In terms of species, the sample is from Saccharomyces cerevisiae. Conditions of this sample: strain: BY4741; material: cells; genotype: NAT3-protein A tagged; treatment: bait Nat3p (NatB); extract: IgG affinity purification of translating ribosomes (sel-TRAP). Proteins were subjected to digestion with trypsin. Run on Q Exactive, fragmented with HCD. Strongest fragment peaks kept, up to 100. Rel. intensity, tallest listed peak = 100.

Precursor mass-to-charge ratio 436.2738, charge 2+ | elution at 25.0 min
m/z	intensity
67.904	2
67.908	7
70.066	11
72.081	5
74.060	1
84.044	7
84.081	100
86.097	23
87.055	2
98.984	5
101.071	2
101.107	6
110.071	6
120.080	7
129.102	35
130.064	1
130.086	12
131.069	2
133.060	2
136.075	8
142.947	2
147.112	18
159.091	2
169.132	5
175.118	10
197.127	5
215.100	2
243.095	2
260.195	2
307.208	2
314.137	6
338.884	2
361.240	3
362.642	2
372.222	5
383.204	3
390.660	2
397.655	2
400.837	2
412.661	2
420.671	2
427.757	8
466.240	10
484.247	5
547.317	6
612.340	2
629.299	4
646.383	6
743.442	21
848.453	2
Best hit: KPVWTLK [firm, 99%]
Elemental formula: C43H70N10O9 | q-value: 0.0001 | Protein's organism: Saccharomyces cerevisiae | Measured neutral mass: 870.533 Da | Residues the ladder does not order: none
Peak labels: imm(P) = 70.07, imm(V) = 72.08, imm(T) = 74.06, imm(K-NH3) = 84.08, imm(L/I) = 86.10, a1 = 101.11, y1-H2O = 129.10, y1-NH3 = 130.09, y1 = 147.11, imm(W) = 159.09, y2 = 260.20, b3-H2O = 307.21, y3 = 361.24, y6²⁺ = 372.22, internal-PVW = 383.20, p-NH3²⁺ = 427.76, internal-PVWT = 484.25, y4 = 547.32, b5 = 612.34, y5 = 646.38, y6 = 743.44